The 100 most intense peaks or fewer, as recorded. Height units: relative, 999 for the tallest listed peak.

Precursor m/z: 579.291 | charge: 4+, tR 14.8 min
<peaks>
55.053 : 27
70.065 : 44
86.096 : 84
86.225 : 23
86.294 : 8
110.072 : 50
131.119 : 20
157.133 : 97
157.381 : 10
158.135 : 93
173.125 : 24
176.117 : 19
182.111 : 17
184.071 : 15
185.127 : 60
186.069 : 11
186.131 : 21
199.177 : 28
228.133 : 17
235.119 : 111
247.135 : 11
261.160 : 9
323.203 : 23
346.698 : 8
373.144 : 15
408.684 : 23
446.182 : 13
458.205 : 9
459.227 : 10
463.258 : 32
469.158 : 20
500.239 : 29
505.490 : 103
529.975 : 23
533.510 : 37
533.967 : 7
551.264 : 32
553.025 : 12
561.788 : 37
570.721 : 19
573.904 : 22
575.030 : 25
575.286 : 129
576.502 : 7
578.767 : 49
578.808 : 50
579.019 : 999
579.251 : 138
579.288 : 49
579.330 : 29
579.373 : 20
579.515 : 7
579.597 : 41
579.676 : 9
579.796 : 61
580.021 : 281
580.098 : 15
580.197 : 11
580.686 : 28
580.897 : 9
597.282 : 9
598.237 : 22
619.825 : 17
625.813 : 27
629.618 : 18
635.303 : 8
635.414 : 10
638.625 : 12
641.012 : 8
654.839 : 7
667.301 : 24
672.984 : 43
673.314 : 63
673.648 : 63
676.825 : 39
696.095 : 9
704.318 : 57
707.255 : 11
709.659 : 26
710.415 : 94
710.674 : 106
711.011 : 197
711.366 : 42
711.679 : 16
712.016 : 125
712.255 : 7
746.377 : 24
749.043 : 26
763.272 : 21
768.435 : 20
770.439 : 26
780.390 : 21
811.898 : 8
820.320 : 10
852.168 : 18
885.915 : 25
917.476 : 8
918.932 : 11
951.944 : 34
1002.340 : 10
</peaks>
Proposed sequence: ALLNNSHYYHLAHGKDFASR
Conf.: 90%
Theoretical neutral mass: 2313.1403 Da; Matched intensity: 21%; Bonds covered: 6 of 19; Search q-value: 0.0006; Protein match: Dihydrolipoyl dehydrogenase (DLD, F6U3F1); Location: 90-109
Peak annotations:
- 86.096: imm. L/I
- 110.072: imm. H
- 157.133: a2
- 185.127: b2
- 186.131: b2+i
- 459.227: y8^2
- 575.030: precursor-NH3^4
- 579.288: precursor^4
- 619.825: y11^2
- 672.984: y17^3
- 673.314: y17^3+i
- 673.648: y17^3+2i
- 710.674: y18^3
- 711.011: y18^3+i
- 780.390: y7
- 885.915: y15-H2O^2
- 951.944: y16^2

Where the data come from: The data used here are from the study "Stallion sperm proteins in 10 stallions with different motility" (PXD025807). Sample from Equus caballus. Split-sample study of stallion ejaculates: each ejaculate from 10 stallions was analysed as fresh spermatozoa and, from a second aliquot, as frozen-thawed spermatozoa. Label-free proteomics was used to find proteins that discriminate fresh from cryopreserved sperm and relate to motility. The digesting enzyme was trypsin. Fragmented by CID.